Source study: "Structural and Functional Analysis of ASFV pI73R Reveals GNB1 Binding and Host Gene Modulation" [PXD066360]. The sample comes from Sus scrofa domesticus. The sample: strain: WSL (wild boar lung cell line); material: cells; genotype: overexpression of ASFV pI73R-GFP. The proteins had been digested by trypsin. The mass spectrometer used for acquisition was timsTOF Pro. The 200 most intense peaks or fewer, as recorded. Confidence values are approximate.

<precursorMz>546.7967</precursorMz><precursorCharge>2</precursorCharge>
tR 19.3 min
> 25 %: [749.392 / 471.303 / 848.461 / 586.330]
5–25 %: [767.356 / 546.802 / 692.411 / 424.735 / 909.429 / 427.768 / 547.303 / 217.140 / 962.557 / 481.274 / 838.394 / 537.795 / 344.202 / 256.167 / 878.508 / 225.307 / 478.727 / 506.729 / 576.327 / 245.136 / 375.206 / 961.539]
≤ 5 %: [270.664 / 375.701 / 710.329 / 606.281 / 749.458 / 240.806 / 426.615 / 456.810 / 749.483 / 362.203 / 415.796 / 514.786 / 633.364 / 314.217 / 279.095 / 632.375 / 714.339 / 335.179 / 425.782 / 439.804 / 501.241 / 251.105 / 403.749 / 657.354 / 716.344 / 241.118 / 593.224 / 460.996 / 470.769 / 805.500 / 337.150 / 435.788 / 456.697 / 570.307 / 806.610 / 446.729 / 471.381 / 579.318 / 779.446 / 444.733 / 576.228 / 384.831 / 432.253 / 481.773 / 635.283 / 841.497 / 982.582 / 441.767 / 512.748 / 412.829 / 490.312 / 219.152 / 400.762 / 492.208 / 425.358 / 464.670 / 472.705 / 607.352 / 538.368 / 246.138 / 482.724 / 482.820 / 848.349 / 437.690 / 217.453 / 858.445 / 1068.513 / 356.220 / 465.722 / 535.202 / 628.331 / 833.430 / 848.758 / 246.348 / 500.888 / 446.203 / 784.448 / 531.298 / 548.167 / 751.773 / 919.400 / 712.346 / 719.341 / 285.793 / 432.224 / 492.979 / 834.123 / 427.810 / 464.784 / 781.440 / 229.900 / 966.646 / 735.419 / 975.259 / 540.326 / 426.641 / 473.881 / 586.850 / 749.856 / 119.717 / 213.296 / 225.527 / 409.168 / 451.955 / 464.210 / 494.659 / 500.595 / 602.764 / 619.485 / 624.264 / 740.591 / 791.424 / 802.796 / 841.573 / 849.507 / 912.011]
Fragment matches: y4 at 471.303, y5 +D at 586.330, y6 +Y at 749.392, y6++ at 375.206, y7 +V at 848.461, y7++ at 424.735, y8 +L at 961.539, y8++ at 481.274, b2 +ML at 245.136, b3 +V at 344.202, b6 +YDP at 719.341, a2 at 217.140, p-H2O++ at 537.795, YD internal at 279.095, y8++ 13C at 481.773
Proposed sequence: MLVYDPAKR
Probability correct: 98%
Could also be: n/a
Formula: C49H81N13O13S
Calculated mass: 1091.5798 Da
Mass error: -0.8 ppm
Explained intensity: 49%
Bond coverage: 6 of 8
Observed mass: 1091.579 Da